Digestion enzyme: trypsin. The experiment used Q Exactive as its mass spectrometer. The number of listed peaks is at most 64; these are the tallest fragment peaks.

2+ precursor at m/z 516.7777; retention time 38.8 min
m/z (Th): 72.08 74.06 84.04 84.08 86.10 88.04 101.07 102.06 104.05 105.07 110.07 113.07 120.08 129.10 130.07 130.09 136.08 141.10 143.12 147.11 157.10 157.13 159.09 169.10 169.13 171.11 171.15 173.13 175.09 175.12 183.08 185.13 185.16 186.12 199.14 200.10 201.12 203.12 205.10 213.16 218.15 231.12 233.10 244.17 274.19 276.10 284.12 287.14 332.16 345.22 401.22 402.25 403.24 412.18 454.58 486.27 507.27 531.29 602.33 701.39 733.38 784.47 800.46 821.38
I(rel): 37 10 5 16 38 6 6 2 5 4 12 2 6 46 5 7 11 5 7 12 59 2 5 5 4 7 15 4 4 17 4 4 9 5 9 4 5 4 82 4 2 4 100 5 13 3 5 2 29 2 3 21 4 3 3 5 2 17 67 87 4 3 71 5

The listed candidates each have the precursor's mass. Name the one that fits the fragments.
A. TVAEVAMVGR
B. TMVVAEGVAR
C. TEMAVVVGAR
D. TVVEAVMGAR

Candidate B. In terms of matched b and y ions, the counts are 2 for A, 9 for B, 2 for C and 2 for D.

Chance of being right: 99%
Matched peaks:
175.12: y1
345.22: y3
402.25: y4
531.29: y5
602.33: y6
701.39: y7
800.46: y8
233.10: b2
332.16: b3
74.06: a1
205.10: a2
129.10: GV-CO internal
143.12: VA-CO internal
157.10: GV internal
171.11: VA internal
171.15: VV-CO internal
199.14: VV internal
203.12: MV-CO internal
231.12: MV internal
72.08: imm. V
84.04: imm. E-H2O
102.06: imm. E
104.05: imm. M